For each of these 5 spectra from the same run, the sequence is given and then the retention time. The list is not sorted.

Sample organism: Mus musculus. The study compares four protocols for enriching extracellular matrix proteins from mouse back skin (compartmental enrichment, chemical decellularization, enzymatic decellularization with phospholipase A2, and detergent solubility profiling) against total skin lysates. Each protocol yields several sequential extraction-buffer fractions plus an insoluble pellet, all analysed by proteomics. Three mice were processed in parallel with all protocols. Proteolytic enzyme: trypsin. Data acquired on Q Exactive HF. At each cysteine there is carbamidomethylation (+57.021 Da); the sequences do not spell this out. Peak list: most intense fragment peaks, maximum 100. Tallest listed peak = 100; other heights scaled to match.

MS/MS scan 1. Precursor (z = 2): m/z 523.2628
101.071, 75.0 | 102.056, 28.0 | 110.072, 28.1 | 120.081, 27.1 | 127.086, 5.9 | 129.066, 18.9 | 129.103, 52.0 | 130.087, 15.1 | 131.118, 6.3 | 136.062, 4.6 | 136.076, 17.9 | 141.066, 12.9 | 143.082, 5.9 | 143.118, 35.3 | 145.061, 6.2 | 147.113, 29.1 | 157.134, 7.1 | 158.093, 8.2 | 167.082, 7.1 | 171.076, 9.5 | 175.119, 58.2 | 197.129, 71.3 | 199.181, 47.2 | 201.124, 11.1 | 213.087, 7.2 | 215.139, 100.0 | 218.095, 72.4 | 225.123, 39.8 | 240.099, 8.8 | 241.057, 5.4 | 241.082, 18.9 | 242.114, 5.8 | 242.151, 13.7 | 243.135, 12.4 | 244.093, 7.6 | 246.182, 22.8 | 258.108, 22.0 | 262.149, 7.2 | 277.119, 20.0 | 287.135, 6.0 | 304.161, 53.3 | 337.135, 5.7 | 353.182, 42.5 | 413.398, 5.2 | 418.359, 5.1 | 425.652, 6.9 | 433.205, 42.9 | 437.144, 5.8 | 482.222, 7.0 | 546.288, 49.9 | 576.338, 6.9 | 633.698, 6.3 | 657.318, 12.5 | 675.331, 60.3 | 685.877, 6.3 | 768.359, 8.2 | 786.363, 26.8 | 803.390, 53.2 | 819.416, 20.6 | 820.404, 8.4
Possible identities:
  ELQELEER | 99%
Peaks accounted for: 215.139 a2 | 101.071 immonium Q | 675.331 y5 | 175.119 y1 | 304.161 y2 | 803.390 y6 | 546.288 y4 | 433.205 y3 | 353.182 b3-H2O | 225.123 b2-H2O | 102.056 a1 | 786.363 y6-NH3 | 258.108 QE internal | 242.151 LQ internal | 657.318 y5-H2O | 243.135 b2 | 240.099 QE-H2O internal | 158.093 y1-NH3 | 482.222 b4-H2O | 287.135 y2-NH3
Recorded at 38.2 min

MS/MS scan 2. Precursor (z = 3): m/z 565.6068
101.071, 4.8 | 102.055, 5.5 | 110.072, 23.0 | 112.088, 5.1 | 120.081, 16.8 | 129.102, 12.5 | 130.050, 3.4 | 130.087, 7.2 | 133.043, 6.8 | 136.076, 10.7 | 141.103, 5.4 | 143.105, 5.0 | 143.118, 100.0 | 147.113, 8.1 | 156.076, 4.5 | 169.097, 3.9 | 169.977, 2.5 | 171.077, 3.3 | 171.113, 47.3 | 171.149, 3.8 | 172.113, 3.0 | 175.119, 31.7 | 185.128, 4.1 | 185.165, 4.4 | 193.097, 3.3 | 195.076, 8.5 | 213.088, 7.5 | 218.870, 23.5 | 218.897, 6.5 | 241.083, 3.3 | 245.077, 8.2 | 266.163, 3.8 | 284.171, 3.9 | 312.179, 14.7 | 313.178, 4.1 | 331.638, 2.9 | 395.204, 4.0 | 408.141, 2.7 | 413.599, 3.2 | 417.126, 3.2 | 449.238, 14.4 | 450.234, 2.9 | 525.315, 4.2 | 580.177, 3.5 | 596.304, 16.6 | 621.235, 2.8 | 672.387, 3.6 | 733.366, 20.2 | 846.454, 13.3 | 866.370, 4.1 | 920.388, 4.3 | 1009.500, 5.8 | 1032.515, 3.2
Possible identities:
  AVVGDDEYLHFHHR | 99%
Peaks accounted for: 143.118 a2 | 171.113 b2 | 175.119 y1 | 110.072 immonium H | 733.366 y5 | 120.081 immonium F | 596.304 y4 | 312.179 y2 | 449.238 y3 | 846.454 y6 | 136.076 immonium Y | 245.077 DE internal | 102.055 immonium E | 112.088 immonium R-NH3 | 417.126 GDDE internal | 408.141 DEY internal
Recorded at 39.9 min

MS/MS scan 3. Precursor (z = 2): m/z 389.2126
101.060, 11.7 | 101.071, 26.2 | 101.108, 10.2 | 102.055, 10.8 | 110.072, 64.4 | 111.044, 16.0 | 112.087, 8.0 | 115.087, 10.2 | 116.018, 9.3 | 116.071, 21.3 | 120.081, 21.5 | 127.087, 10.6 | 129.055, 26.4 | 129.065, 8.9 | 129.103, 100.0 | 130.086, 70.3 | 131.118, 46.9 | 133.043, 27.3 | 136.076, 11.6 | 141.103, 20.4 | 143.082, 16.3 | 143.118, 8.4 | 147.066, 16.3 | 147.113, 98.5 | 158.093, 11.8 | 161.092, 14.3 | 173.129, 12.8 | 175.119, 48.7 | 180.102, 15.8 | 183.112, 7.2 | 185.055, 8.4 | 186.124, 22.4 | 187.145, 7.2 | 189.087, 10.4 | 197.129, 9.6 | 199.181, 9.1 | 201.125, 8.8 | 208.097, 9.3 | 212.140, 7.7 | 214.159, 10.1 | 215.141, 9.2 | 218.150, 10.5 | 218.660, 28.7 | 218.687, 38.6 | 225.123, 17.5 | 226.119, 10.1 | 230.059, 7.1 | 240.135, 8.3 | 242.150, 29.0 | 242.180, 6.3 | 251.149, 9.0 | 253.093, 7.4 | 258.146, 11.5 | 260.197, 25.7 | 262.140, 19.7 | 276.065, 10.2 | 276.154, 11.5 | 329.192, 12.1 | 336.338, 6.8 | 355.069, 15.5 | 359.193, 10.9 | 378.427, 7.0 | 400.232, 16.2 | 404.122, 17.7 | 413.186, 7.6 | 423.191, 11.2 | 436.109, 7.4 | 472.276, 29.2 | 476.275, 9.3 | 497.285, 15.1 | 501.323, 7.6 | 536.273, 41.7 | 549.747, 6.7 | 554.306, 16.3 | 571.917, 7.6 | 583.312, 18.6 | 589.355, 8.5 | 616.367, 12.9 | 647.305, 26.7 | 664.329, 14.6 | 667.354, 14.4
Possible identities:
  AGLLM[+15.9949]EK | 95%
Peaks accounted for: 129.103 y1-H2O | 147.113 y1 | 130.086 y1-NH3 | 536.273 y4 | 472.276 y4-CH4SO | 242.150 b3 | 101.071 a2 | 276.154 y2 | 258.146 y2-H2O | 423.191 y3 | 359.193 y3-CH4SO | 102.055 immonium E | 101.108 immonium K | 129.065 b2
Recorded at 26.0 min

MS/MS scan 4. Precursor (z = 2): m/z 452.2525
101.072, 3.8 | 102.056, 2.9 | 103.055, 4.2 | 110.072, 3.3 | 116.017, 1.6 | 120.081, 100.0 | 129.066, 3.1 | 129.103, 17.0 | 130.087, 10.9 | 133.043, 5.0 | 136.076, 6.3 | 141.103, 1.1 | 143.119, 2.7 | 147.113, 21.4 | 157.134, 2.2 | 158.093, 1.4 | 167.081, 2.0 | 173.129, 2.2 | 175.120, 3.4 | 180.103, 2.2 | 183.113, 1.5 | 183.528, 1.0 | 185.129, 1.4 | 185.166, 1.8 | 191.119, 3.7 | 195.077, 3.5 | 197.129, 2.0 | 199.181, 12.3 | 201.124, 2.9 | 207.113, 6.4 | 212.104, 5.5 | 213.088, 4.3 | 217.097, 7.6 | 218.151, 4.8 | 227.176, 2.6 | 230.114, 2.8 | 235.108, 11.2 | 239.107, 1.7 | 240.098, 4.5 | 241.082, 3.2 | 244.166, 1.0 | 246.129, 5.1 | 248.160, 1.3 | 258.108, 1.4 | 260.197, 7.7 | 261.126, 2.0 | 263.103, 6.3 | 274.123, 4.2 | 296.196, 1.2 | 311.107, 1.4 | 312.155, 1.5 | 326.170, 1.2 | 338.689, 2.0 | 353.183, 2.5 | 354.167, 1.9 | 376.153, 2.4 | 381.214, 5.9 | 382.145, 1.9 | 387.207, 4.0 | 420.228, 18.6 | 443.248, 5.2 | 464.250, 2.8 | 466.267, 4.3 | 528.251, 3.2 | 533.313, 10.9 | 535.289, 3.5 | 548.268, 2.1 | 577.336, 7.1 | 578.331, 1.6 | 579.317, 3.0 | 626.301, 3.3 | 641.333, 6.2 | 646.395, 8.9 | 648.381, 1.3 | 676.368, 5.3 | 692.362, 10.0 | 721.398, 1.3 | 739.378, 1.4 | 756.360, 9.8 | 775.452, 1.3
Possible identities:
  QELLCLK | 99%
Peaks accounted for: 147.113 y1 | 420.228 y3 | 129.103 y1-H2O | 130.087 y1-NH3 | 533.313 y4 | 646.395 y5 | 260.197 y2 | 443.248 precursor-H2O²⁺ | 133.043 immonium C(cam) | 240.098 b2-H2O | 466.267 b4-H2O | 387.207 LLC internal | 101.072 a1 | 626.301 b5-H2O | 241.082 b2-NH3 | 102.056 immonium E | 230.114 a2 | 353.183 b3-H2O | 354.167 b3-NH3 | 258.108 b2 | 739.378 b6-H2O
Recorded at 54.1 min

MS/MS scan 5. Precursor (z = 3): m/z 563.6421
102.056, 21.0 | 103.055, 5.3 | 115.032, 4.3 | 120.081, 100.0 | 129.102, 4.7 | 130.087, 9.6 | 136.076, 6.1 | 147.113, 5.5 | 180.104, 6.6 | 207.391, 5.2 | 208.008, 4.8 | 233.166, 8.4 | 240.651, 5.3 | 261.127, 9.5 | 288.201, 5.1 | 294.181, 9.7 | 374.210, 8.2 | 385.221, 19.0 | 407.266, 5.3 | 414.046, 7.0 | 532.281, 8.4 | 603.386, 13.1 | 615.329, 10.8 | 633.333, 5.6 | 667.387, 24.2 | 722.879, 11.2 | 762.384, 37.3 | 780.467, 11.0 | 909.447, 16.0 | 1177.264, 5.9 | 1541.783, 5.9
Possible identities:
  RLDFTEFILM[+15.9949]IFK | 98%
Peaks accounted for: 120.081 immonium F | 762.384 b6 | 667.387 y5 | 102.056 immonium E | 385.221 b3 | 909.447 b7 | 603.386 y5-CH4SO | 780.467 y6 | 615.329 b5-H2O | 294.181 y2 | 130.087 y1-NH3 | 261.127 LM[+15.9949] internal | 532.281 b4 | 374.210 ILM[+15.9949] internal | 633.333 b5 | 147.113 y1 | 407.266 y3 | 129.102 y1-H2O
Recorded at 127.1 min